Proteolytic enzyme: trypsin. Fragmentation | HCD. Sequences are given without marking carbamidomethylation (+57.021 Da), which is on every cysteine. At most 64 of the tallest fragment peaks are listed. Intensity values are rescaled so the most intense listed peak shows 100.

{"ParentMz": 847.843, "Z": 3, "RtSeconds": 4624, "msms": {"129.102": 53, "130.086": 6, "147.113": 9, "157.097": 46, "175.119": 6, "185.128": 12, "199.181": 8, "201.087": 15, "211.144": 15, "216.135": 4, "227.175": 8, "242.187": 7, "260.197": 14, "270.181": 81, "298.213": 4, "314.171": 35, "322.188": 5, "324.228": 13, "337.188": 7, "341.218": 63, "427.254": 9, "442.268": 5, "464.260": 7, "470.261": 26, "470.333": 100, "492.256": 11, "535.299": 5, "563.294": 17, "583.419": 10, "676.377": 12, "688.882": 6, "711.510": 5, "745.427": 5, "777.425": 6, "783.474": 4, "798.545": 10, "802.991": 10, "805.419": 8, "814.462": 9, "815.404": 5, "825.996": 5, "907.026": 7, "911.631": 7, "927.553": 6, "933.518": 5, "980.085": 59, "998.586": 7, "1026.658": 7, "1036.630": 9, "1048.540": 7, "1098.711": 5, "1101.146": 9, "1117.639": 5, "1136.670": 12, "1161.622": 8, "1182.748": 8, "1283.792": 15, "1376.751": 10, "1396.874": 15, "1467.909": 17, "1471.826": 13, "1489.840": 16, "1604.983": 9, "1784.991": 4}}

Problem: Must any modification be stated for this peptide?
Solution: Yes, report carbamylation on the N-terminus.

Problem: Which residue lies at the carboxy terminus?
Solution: Lysine, written K.

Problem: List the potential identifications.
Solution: {"(carb)-LLAELPASVHALTGVDLSKIPLIK": "99%"}

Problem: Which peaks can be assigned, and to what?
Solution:
129.102	a1
130.086	y1-NH3
147.113	y1
157.097	b1
185.128	LA internal
199.181	LI-CO internal
201.087	AE internal
211.144	LP internal
216.135	SK internal
227.175	LI internal
242.187	a2
260.197	y2
270.181	b2
314.171	LAE internal
322.188	HAL internal
324.228	IPL internal
341.218	b3
427.254	LAEL internal
442.268	a4
470.261	b4
470.333	y4
492.256	PASVH internal
563.294	PASVHA internal
583.419	y5
711.510	y6
798.545	y7
802.991	y15(2+)
911.631	y8
980.085	y19(2+)
1026.658	y9
1036.630	y20(2+)
1101.146	y21(2+)
1136.670	y22(2+)
1182.748	y11
1283.792	y12
1396.874	y13
1467.909	y14
1604.983	y15

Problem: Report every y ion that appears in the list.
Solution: y1, y2, y4, y5, y6, y7, y8, y9, y11, y12, y13, y14, y15, y19, y20, y21 and y22.

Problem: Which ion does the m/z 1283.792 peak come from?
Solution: The annotation at m/z 1283.792 is y12, which stands for the last 12 residues (TGVDLSKIPLIK), charge 1+.